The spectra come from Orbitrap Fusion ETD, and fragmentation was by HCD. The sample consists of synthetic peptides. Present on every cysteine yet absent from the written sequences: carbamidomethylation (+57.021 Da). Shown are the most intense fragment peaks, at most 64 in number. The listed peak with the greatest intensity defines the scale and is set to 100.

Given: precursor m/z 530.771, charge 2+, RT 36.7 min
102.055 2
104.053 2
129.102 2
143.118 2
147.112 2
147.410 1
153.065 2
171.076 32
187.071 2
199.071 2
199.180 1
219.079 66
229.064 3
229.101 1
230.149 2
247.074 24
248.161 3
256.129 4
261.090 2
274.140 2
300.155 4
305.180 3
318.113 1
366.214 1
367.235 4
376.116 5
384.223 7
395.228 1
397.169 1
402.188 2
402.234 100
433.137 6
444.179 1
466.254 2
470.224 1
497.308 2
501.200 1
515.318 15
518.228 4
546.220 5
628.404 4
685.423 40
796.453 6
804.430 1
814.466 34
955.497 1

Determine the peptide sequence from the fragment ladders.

The uncharged mass of the precursor at m/z 530.771 (2+) is 1059.527 Da.

y ions read from the C-terminal end; the starting point is water plus a proton (19.018):
y1 147.112: +128.094 = K
y2 248.161: +101.049 = T
y3 305.180: +57.019 = G
y4 402.234: +97.054 = P
y5 515.318: +113.084 = L/I
y6 628.404: +113.086 = L/I
y7 685.423: +57.019 = G
y8 814.466: +129.043 = E
From the last y ion to the intact peptide (MH+): 246.07 = maybe D + M; order not shown

Reading from the N-terminal end, the b series starts at a proton (1.007):
b2 247.074: +246.067 = maybe D + M; order not shown
b3 376.116: +129.042 = E
b4 433.137: +57.021 = G
b5 546.220: +113.083 = L/I

Reading, N- to C-terminus: {246.067}EGLLPGTK (unresolved stretches are given as masses). L is written for L/I.

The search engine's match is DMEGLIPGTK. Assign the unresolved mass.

- DM: calculated 246.067, observed 246.067
Whole peptide: calculated 1059.527 Da, measured 1059.527.

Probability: 0.99
Annotation: 402.234 [y4+], 219.079 [a2+], 685.423 [y7+], 814.466 [y8+], 247.074 [b2+], 515.318 [y5+], 384.223 [y4-H2O+], 796.453 [y8-H2O+], 433.137 [b4+], 376.116 [b3+], 546.220 [b5+], 628.404 [y6+], 256.129 [int. PGT], 518.228 [a5+], 300.155 [int. EGL], 305.180 [y3+], 229.064 [b2-H2O+], 248.161 [y2+], 261.090 [int. ME], 102.055 [Imm-E], 104.053 [Imm-M], 129.102 [y1-H2O+], 187.071 [int. EG], 147.112 [y1+], 230.149 [y2-H2O+], 497.308 [y5-H2O+], 318.113 [int. MEG]